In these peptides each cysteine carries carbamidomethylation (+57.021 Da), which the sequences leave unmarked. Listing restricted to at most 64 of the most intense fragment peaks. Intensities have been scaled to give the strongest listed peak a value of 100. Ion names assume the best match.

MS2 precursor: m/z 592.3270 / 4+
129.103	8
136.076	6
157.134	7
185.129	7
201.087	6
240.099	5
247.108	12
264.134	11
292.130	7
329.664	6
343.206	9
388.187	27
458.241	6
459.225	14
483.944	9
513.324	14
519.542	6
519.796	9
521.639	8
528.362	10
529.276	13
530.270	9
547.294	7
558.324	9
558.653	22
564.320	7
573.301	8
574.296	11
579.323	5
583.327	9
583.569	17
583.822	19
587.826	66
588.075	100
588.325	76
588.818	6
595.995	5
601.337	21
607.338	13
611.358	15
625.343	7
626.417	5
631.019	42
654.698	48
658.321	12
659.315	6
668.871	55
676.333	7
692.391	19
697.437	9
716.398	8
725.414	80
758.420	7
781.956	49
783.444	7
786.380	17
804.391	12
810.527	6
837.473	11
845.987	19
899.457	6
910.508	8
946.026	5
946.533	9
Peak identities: 588.08 precursor-17(4+) | 725.41 y12(2+) | 588.33 precursor-17(4+)+i | 587.83 precursor-18(4+) | 668.87 y11(2+) | 781.96 y13(2+) | 654.70 y17(3+) | 631.02 y16(3+) | 388.19 b3-17 | 692.39 y18(3+) | 845.99 y14(2+) | 786.38 b7-18 | 611.36 y10(2+) | 459.23 b4-17 | 529.28 b5-18 | 607.34 y15(3+) | 658.32 b6-18 | 804.39 b7 | 264.13 a2 | 837.47 y14-17(2+) | 528.36 y4 | 483.94 y12(3+) | 946.53 y16(2+)+i | 910.51 y15(2+) | 521.64 y13(3+) | 129.10 y1-18 | 564.32 y14(3+) | 185.13 int LA | 292.13 b2 | 547.29 b5 | 157.13 int LA-28 | 676.33 b6 | 136.08 imm Y | 899.46 b8-18 | 458.24 b4-18 | 201.09 int AE | 946.03 y16(2+)
Peptide candidates:
#1 QYLAAEQLLDSHQLLDKRPK (secure, 99%)
Chemical formula: C105H172N30O32
Explained intensity: 76%
Cleavages seen: 10 of 19

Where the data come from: Recorded for this sample: run type: standard. Fragmentation by HCD. Origin: chemical peptide synthesis.